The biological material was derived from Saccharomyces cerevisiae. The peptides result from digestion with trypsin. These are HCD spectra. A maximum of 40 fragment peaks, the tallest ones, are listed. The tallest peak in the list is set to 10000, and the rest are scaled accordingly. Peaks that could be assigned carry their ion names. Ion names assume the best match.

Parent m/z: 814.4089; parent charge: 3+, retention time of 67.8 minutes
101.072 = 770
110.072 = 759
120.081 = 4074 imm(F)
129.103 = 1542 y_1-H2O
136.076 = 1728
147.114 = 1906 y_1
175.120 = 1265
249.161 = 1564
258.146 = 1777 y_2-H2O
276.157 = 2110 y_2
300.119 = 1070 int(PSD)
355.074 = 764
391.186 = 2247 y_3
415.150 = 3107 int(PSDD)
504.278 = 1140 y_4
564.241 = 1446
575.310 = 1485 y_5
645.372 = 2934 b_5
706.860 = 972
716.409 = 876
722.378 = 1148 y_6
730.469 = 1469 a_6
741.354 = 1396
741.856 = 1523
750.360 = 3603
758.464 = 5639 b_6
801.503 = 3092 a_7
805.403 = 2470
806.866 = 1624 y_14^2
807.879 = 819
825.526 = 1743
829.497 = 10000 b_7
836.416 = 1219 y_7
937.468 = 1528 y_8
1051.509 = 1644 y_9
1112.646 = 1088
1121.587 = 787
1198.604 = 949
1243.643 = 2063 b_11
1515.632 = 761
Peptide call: FRDILLAPSDDFNTNFAIDEK - high
Monoisotopic mass: 2440.1911 Da
Error: +5.7 ppm
Bonds covered: 13 of 20
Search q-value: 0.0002